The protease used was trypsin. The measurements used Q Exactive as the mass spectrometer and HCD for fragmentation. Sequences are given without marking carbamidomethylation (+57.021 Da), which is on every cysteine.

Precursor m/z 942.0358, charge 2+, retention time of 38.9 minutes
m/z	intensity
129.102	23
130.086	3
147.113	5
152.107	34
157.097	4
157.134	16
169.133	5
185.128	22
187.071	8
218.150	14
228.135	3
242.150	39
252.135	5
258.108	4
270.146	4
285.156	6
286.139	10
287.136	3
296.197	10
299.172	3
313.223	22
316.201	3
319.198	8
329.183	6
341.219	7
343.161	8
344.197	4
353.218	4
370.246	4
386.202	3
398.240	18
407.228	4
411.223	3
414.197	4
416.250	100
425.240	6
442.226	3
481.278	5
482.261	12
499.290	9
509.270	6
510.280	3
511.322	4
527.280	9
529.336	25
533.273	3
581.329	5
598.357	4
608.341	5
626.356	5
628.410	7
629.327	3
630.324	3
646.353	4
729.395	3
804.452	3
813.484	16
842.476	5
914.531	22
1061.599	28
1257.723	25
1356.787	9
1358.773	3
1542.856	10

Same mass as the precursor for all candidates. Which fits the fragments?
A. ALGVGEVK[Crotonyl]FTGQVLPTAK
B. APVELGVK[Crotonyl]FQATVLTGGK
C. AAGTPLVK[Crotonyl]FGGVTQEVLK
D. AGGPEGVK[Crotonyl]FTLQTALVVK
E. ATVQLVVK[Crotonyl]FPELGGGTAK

ALGVGEVK[Crotonyl]FTGQVLPTAK, listed as A.

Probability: 0.99
Fragment ions: 129.102 is y1-H2O, 130.086 is y1-NH3, 147.113 is y1, 157.097 is internal-GV, 157.134 is a2, 185.128 is b2, 187.071 is internal-GE, 218.150 is y2, 228.135 is internal-QV, 242.150 is b3, 252.135 is internal-PTA-H2O, 270.146 is internal-PTA, 285.156 is internal-GQV, 286.139 is internal-VGE, 287.136 is internal-TGQ, 296.197 is internal-VK[Crotonyl], 313.223 is a4, 316.201 is internal-K[Crotonyl]F-CO, 319.198 is y3, 341.219 is b4, 343.161 is internal-GVGE, 344.197 is internal-K[Crotonyl]F, 370.246 is a5, 386.202 is internal-TGQV, 398.240 is b5, 407.228 is internal-EVK[Crotonyl]-H2O, 416.250 is y4, 425.240 is internal-EVK[Crotonyl], 482.261 is internal-GEVK[Crotonyl], 499.290 is a6, 509.270 is b6-H2O, 511.322 is y5-H2O, 527.280 is b6, 529.336 is y5, 598.357 is a7, 608.341 is b7-H2O, 626.356 is b7, 813.484 is y8, 914.531 is y9, 1061.599 is y10, 1257.723 is y11, 1356.787 is y12, 1542.856 is y14